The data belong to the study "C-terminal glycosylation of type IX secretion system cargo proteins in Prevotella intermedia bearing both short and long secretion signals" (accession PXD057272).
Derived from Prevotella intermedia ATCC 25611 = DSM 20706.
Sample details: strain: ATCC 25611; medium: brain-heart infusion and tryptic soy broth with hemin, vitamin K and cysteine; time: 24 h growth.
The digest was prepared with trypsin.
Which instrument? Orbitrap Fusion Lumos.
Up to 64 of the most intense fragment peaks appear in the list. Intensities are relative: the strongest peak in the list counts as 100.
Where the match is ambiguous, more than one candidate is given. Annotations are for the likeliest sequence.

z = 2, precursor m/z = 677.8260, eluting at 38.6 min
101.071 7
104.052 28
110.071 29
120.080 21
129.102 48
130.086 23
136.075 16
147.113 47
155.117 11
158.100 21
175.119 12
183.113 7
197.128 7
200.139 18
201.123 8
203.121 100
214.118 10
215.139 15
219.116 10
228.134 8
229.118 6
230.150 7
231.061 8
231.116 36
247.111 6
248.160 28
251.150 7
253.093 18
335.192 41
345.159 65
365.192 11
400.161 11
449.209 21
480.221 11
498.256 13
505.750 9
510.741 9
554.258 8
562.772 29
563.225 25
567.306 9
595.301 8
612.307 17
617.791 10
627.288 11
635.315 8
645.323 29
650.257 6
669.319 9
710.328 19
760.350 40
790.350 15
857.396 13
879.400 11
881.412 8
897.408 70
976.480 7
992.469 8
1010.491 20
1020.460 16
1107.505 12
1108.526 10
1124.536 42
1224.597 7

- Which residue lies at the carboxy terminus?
  Lysine, written K.

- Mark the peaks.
  147.113  y1 +K
248.160  y2 +T
335.192  y3 +S
645.323  y5 +YF
760.350  y6 +D
897.408  y7 +H
449.209  y7²⁺
1010.491  y8 +L
505.750  y8²⁺
1124.536  y9 +N
562.772  y9²⁺
612.307  y10²⁺ +V
231.116  b2 +MV
345.159  b3 +N
595.301  b5 +LH
710.328  b6 +D
1020.460  b8 +YF
129.102  y1-H2O
130.086  y1-NH3
230.150  y2-H2O
879.400  y7-H2O
203.121  a2
567.306  a5
992.469  a8
669.319  parent-NH3²⁺
200.139  internal NL-CO
214.118  internal VN
228.134  internal NL
251.150  internal LH
253.093  internal HD
365.192  internal NLH
480.221  internal NLHD
563.225  internal HDYF
104.052  imm(M)
110.071  imm(H)
120.080  imm(F)
136.075  imm(Y)

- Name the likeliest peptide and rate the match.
  MVNLHDYFSTK
Certainty: 90%
Other contenders: MVNLHDFYSTK (confidence 10%)
The peaks leave doubt about the order of one residue pair.

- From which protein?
  Outer membrane protein beta-barrel domain-containing protein (CTM50_10080, A0A2D3NDB0), residues 234 to 244.